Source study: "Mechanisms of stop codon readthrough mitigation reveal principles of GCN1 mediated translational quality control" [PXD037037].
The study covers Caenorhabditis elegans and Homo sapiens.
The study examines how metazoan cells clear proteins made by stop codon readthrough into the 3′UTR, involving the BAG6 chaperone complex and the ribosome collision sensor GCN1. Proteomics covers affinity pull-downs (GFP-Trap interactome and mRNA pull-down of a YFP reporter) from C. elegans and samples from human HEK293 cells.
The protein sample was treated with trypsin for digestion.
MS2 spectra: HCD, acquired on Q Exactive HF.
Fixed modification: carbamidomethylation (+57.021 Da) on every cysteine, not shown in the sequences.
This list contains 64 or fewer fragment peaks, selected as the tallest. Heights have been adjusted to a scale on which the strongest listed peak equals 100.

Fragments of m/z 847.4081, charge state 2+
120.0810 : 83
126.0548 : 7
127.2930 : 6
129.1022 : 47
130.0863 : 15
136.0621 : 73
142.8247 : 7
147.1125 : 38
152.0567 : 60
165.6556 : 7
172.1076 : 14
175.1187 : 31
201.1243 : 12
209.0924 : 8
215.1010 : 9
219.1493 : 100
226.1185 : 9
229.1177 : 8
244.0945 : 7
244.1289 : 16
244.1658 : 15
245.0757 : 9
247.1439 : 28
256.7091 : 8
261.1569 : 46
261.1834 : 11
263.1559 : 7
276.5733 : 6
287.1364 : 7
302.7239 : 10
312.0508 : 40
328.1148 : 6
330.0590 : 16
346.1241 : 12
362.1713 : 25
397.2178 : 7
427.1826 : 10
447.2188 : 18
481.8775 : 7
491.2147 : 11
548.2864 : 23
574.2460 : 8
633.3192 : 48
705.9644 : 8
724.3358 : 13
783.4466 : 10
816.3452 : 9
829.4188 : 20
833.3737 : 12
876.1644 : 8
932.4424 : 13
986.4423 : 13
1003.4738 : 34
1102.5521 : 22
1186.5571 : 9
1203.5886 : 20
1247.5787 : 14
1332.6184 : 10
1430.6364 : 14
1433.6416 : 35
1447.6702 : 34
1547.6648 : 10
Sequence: FVDETVAVRDDADNK [99%]
Modifications: none; Calculated monoisotopic mass: 1692.7955 Da; Share of listed intensity explained: 59%; Backbone bonds with an ion: 10 of 14; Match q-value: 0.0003; Source protein: NUC153 domain-containing protein (nol-10, Q19974); Protein positions: 648-662; Species: Caenorhabditis elegans; Precursor neutral mass: 1692.802 Da
Annotation:
219.15	a_2
120.08	imm. F
129.10	y_1-H2O
261.16	y_2
147.11	y_1
1433.64	b_13
1003.47	y_9
1447.67	y_13
247.14	b_2
362.17	b_3
1102.55	y_10
1203.59	y_11
447.22	y_4
244.13	y_2-NH3
130.09	y_1-NH3
1247.58	b_11
1430.64	y_13-NH3
986.44	y_9-NH3
932.44	y_8
724.34	y_13^2
833.37	y_7
201.12	int(TV)
346.12	int(DET)
491.21	b_4
1332.62	y_12
816.35	y_7-NH3
215.10	int(VD)
1186.56	y_11-NH3
245.08	int(DE)
574.25	b_5-H2O
328.11	int(DET-H2O)